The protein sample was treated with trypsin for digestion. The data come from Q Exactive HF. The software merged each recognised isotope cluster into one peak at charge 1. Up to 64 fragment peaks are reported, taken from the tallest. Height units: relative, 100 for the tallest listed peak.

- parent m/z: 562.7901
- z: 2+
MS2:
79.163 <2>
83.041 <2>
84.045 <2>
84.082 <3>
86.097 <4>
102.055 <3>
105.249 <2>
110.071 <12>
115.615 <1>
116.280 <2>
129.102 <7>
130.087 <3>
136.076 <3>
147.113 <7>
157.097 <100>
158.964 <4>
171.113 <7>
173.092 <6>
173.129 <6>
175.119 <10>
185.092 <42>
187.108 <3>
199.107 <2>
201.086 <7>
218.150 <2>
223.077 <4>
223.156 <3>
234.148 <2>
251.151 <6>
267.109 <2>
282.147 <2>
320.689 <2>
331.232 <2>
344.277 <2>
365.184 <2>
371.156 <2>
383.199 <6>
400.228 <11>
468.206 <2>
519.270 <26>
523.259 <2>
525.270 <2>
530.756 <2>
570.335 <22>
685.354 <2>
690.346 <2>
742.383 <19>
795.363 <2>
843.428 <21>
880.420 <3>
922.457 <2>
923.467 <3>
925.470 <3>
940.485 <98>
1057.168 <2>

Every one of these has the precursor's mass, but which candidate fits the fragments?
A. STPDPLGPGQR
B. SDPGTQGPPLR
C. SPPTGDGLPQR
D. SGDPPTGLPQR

Option: C; peptide: SPPTGDGLPQR. Matched fragment ions of the b and y series: 2 for A, 2 for B, 11 for C and 4 for D.

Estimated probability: 99%
Interpreted peaks: 157.097 a2; 940.485 y9; 185.092 b2; 519.270 y10²⁺; 570.335 y5; 843.428 y8; 742.383 y7; 400.228 y3; 175.119 y1; 171.113 internal GL; 383.199 b4; 86.097 L/I immonium; 923.467 y9-NH3; 282.147 b3; 199.107 internal PT; 685.354 y6; 84.045 Q-NH3 immonium; 922.457 y9-H2O; 371.156 internal PTGD; 468.206 internal PPTGD; 365.184 b4-H2O